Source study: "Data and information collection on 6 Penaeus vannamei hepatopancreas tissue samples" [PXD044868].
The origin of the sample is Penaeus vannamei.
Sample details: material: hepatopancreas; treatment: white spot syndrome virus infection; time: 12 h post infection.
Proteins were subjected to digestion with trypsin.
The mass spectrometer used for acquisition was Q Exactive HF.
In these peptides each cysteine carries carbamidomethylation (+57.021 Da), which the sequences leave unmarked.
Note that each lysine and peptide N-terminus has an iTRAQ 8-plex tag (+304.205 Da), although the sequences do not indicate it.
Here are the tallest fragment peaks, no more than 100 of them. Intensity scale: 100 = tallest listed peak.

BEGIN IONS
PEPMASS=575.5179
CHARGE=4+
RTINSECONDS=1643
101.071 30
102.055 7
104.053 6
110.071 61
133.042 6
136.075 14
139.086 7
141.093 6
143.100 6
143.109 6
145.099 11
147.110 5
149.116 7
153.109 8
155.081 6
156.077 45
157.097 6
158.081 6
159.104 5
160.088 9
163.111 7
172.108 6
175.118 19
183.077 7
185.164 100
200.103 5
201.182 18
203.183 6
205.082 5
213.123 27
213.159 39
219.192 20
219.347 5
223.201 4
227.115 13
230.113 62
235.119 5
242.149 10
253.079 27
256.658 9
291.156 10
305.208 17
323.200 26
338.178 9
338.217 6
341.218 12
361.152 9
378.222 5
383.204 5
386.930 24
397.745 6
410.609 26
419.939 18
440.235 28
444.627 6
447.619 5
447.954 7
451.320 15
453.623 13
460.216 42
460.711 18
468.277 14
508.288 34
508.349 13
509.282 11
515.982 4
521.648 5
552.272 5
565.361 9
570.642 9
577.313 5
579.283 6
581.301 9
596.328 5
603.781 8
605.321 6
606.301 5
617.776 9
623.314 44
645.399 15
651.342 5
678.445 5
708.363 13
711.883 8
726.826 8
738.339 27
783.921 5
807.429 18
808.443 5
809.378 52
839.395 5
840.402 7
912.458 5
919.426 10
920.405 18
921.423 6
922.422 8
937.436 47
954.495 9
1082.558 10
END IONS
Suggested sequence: YQEDCPHFAHEPTGVAH, probability 0.75 / other, probability 0.25
Precursor neutral mass: 2298.042 Da
Explained peaks:
101.071 immonium Q
102.055 immonium E
110.071 immonium H
133.042 immonium C(cam)
136.075 immonium Y
156.077 y1
227.115 y2
291.156 y6^2
383.204 y4
468.277 b1
581.301 y6
596.328 b2
617.776 b7^2
708.363 b3-17
726.826 b9^2
840.402 b4